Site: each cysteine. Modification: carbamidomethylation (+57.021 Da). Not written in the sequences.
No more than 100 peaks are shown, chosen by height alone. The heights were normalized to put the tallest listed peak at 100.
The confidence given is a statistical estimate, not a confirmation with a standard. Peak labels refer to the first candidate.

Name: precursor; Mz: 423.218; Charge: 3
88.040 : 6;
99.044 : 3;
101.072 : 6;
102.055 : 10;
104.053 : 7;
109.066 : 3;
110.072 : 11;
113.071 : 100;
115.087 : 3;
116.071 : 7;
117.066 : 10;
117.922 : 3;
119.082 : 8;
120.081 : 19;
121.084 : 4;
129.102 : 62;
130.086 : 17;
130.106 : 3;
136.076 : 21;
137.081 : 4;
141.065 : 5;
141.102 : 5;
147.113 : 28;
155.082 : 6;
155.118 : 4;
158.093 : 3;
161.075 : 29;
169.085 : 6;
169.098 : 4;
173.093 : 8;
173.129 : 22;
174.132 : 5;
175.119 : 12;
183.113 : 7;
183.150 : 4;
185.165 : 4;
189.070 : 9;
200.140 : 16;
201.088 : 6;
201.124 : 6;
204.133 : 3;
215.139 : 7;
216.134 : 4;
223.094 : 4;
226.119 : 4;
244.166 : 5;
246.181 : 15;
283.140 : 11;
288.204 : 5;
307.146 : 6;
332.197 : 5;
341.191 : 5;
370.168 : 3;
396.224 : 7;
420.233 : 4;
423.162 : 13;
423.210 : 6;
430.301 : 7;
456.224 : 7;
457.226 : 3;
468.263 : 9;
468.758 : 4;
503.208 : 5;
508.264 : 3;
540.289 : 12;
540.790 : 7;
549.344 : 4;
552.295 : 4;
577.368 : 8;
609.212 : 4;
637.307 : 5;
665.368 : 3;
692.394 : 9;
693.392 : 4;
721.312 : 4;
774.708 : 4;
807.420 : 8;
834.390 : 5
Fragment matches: 147.113 y1 +K; 246.181 y2 +V; 430.301 y4 +AL; 577.368 y5 +F; 692.394 y6 +N(+0.98); 807.420 y7 +D; 468.263 y8^2 +K; 540.289 y10^2 +GS; 189.070 b2 +GM; 129.102 y1-H2O; 130.086 y1-NH3; 161.075 a2; 332.197 internal-FAL; 88.040 imm D; 104.053 imm M; 120.081 imm F; 121.084 imm F iso1; 130.106 y1-H2O iso1; 540.790 y10^2 iso1; 693.392 y6 iso1
Candidate: GMGSKDN(+0.98)FALVK, confident, 99%
Elemental formula: C55H90N14O18S | Cleavages seen: 8 of 11 | Source protein: Electron transfer flavoprotein FAD-binding domain protein (etfA, B0MCQ6) | Location: 229-240 | Observed mass: 1266.632 Da

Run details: The study covers Anaerostipes caccae and Pseudoramibacter alactolyticus. The protease used was trypsin. Instrument: Q Exactive (fragmentation by HCD).